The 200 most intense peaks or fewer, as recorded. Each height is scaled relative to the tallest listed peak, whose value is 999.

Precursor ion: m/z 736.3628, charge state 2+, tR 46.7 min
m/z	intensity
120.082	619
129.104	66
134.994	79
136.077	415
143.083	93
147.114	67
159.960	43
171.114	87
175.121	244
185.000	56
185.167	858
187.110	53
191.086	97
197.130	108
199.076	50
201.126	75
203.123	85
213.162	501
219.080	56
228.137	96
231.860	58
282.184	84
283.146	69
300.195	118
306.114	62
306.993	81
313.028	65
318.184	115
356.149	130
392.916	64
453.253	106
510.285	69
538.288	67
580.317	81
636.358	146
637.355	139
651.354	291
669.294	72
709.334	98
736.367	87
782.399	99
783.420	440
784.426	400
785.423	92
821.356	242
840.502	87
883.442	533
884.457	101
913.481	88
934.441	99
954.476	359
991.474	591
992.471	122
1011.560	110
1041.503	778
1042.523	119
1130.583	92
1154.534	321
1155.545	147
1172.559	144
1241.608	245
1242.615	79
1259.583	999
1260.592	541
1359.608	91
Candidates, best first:
- LVSMSATMAEIYR 0.90
Mods: none | Calculated mass: 1470.7211 Da | Protein match: Microtubule-associated protein 1 light chain 3 gamma (MAP1LC3C, Q9BXW4) | Species: Homo sapiens | Order taken from the database: L1-V2, E10-Y12
Annotated peaks: immonium Y (136.077) | y1+ (175.121) | a2+ (185.167) | int. VS (187.110) | int. SM-CO (191.086) | b2+ (213.162) | int. SM (219.080) | b3-H2O+ (282.184) | b3+ (300.195) | int. SMS (306.114) | y4+ (580.317) | y5+ (651.354) | y6+ (782.399) | y7+ (883.442) | y8+ (954.476) | y9+ (1041.503) | y10-H2O+ (1154.534) | y10-H2O+ isotope (1155.545) | y10+ (1172.559) | y11+ (1259.583) | y11+ isotope (1260.592)

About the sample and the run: The sample was obtained from Homo sapiens. The experiment used HCD for fragmentation.